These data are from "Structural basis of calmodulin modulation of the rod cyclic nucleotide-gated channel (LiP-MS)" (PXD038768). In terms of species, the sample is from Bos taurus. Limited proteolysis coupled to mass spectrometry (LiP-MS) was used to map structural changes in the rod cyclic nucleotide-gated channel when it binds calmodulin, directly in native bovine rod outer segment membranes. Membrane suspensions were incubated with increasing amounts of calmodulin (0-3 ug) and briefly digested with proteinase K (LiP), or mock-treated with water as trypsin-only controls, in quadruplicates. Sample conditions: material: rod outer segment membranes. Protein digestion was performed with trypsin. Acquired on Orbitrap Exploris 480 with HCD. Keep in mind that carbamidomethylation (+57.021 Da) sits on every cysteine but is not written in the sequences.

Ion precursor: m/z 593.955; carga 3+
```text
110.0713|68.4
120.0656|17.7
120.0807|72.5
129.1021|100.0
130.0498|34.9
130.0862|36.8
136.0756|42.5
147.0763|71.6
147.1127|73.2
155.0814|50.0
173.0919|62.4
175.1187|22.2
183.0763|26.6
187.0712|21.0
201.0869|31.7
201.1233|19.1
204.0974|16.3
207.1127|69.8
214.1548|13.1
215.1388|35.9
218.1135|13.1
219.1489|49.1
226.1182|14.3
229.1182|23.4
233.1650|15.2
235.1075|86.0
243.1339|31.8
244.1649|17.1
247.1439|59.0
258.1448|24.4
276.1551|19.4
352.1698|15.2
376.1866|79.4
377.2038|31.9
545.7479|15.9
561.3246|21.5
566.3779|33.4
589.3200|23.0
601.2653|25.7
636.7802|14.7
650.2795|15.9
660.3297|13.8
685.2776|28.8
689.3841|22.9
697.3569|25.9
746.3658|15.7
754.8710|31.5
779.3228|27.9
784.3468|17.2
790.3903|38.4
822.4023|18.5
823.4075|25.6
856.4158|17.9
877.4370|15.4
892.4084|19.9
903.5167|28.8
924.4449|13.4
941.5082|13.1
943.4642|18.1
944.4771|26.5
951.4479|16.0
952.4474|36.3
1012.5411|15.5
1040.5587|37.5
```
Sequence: EAADSEHHTLQALTEK
Est. probability: 99%
Formula: C74H118N22O29 | Theoretical neutral mass: 1778.8435 Da | Share of listed intensity explained: 35% | Cleavages seen: 10 of 15 | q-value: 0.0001 | Source protein: Cytoskeleton associated protein 4 (CKAP4, F1ME65) | Organism: Bos taurus | Residues whose order the peaks leave open: E1-A2, S5-E6, T9-L10, A12-L13
Fragment matches: 110.0713 -> imm H, 129.1021 -> y(1)-H2O, 130.0862 -> y(1)-NH3, 147.1127 -> y(1), 173.0919 -> a(2), 183.0763 -> b(2)-H2O, 201.0869 -> b(2), 258.1448 -> y(2)-H2O, 276.1551 -> y(2), 377.2038 -> y(3), 561.3246 -> y(5), 589.3200 -> y(10)^2, 601.2653 -> b(11)-H2O^2, 636.7802 -> b(12)-H2O^2, 689.3841 -> y(6), 697.3569 -> y(12)^2, 754.8710 -> y(13)^2, 790.3903 -> y(14)^2, 903.5167 -> y(8)